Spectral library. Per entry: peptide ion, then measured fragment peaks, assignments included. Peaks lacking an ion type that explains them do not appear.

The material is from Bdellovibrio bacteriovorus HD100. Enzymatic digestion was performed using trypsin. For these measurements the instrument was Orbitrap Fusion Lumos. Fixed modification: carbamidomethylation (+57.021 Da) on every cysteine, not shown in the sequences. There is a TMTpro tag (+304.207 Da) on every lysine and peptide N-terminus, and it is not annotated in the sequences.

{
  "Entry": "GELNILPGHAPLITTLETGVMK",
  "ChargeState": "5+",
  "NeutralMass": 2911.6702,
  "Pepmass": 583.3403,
  "MZ": [305.214, 362.237, 363.178, 451.320, 491.278, 604.363, 653.876, 681.427, 718.404, 758.944, 815.486, 831.488, 839.493, 944.573],
  "ab": [135, 118, 103, 1000, 444, 224, 250, 95, 720, 256, 144, 268, 101, 132],
  "assignment": ["cleaved tag", "b1", "int PGHA", "y1", "b2", "b3", "b10++", "y3", "b4", "b12++", "b13++", "b5", "y5", "b6"]
}
Probability: 0.99

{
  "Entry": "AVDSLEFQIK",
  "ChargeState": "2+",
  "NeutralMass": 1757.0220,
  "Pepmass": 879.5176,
  "MZ": [305.216, 348.257, 376.251, 451.320, 475.322, 564.404, 590.345, 677.384, 692.463, 762.467, 790.470, 839.533, 870.518, 871.012, 891.513, 919.505, 968.582, 1066.576, 1081.662, 1166.645, 1168.700, 1194.631, 1283.725, 1307.731, 1382.797],
  "ab": [250, 181, 596, 1000, 275, 622, 689, 309, 406, 161, 293, 551, 159, 197, 109, 729, 215, 419, 140, 113, 227, 629, 210, 292, 171],
  "assignment": ["cleaved tag", "a1", "b1", "y1", "b2", "y2", "b3", "b4", "y3", "a5", "b5", "y4", "p-H2O++", "p-NH3++", "a6", "b6", "y5", "b7", "y6", "a8", "y7", "b8", "y8", "b9", "y9"]
}
Probability: 0.99

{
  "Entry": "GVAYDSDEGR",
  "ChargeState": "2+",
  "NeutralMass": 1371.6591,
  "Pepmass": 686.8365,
  "MZ": [215.114, 232.140, 343.171, 344.155, 361.183, 362.235, 433.309, 459.183, 461.304, 476.210, 532.341, 545.231, 563.241, 677.833, 678.268, 695.407, 810.430, 841.330, 897.463, 912.371, 1011.442, 1012.490, 1141.523, 1198.551],
  "ab": [53, 351, 63, 54, 990, 114, 72, 46, 209, 54, 268, 57, 1000, 49, 57, 149, 340, 69, 50, 123, 58, 284, 117, 68],
  "assignment": ["y2-NH3", "y2", "y3-H2O", "y3-NH3", "y3", "b1", "a2", "y4-NH3", "b2", "y4", "b3", "y5-H2O", "y5", "p-H2O++", "y6", "b4", "b5", "y7", "b6", "y8", "y9", "b7", "b8", "b9"]
}
Probability: 0.99

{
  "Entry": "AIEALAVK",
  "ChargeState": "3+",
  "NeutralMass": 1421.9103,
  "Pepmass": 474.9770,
  "MZ": [275.697, 305.214, 348.257, 376.251, 451.320, 461.341, 489.336, 550.388, 590.383, 618.378, 621.425, 661.421, 689.415, 734.508, 774.505, 802.498, 873.535],
  "ab": [11, 55, 21, 137, 723, 21, 172, 396, 34, 764, 230, 59, 1000, 16, 22, 177, 72],
  "assignment": ["y2++", "cleaved tag", "a1", "b1", "y1", "a2", "b2", "y2", "a3", "b3", "y3", "a4", "b4", "y4", "a5", "b5", "b6"]
}
Probability: 0.99

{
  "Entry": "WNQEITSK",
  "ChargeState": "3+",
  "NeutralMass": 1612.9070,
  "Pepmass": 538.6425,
  "MZ": [305.214, 451.320, 463.300, 491.295, 520.342, 605.337, 639.400, 733.394, 752.488, 834.443, 862.436],
  "ab": [678, 915, 129, 527, 275, 741, 1000, 549, 240, 142, 652],
  "assignment": ["cleaved tag", "y1", "a1", "b1", "y2-H2O", "b2", "y3", "b3", "y4", "a4", "b4"]
}
Probability: 0.99